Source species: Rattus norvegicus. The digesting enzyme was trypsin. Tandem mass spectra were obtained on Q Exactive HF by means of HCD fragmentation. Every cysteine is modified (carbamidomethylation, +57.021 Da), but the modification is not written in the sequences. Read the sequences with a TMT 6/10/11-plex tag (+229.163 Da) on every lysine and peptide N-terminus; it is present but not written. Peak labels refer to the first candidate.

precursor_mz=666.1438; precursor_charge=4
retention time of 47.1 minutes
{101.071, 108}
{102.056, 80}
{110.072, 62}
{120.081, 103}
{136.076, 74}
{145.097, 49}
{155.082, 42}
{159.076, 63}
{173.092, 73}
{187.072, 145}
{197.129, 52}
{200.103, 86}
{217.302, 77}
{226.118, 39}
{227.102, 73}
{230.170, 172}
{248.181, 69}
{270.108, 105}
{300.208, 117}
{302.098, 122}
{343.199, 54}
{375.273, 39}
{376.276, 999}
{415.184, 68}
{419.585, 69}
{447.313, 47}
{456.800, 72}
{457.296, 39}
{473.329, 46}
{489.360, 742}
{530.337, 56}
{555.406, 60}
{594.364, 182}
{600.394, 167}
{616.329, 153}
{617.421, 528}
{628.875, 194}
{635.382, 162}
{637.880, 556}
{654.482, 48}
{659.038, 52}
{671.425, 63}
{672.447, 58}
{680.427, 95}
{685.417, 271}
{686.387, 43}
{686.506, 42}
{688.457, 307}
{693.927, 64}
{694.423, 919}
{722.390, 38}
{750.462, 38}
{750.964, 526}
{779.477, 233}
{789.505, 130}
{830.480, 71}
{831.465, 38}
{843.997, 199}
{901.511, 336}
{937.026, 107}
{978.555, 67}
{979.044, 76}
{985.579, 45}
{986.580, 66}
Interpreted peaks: {"y1 +K": 376.276, "y2 +L": 489.360, "y3 +Q": 617.421, "y4 +A": 688.457, "y5 +T": 789.505, "b4++": 456.800, "b5++ +F": 530.337, "b6++ +Q": 594.364, "b7++ +S": 637.880, "b8++ +L": 694.423, "b9++ +I": 750.964, "b10++ +G": 779.477, "b11++ +E": 843.997, "b12++ +D": 901.511, "b13++ +A": 937.026, "y3-NH3": 600.394, "y4-NH3": 671.425, "b7-H2O++": 628.875, "b8-H2O++": 685.417, "b14-H2O++": 978.555, "b14-NH3++": 979.044, "AT-CO internal": 145.097, "AT-H2O internal": 155.082, "GE-CO internal": 159.076, "AT internal": 173.092, "GE internal": 187.072, "VP internal": 197.129, "AQ internal": 200.103, "PE internal": 227.102, "GED internal": 302.098, "IGED internal": 415.184, "imm Q": 101.071, "imm E": 102.056, "imm F": 120.081, "cleaved tag": 230.170}
Best candidate: KVPEFQSLIGEDATAQLK
Conf.: 99%
Mods: only the fixed ones
Elemental formula: C112[13C]12H204N25[15N]3O35
Calculated mass: 2660.5358 Da
Bonds covered: 14 of 17
Order not shown by the fragments: K1-E4